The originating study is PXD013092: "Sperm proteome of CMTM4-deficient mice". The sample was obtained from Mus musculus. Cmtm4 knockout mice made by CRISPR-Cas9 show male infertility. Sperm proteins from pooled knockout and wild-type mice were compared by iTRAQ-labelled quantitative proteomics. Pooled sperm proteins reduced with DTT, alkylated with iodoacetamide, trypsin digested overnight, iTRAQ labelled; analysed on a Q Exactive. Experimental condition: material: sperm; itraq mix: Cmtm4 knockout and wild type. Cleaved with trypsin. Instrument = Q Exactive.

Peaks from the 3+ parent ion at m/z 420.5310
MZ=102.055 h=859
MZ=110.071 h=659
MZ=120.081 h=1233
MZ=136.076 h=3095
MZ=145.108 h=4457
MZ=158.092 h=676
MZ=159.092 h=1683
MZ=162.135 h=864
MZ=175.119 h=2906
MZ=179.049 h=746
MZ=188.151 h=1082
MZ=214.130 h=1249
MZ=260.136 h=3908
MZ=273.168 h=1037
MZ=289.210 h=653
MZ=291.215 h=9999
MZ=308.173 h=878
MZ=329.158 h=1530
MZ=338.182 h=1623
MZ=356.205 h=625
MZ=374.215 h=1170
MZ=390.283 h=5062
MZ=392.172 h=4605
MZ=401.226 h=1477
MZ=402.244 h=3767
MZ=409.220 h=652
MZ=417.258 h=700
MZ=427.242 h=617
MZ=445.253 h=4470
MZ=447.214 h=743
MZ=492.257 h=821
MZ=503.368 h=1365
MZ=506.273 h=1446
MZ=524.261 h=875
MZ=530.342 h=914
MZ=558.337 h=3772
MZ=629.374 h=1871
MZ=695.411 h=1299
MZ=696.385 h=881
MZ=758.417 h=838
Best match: (itraq4)-YTPDDWYR (0.99)
Error: -2.3 ppm; Explained intensity: 24%; Neutral mass: 1258.571 Da; Order not shown by the fragments: none
Peak labels: 175.119 y1, 338.182 y2, 524.261 y3, 308.173 b1, 409.220 b2, 506.273 b3, 158.092 y1-NH3, 136.076 immonium Y, 159.092 immonium W, 145.108 cleaved tag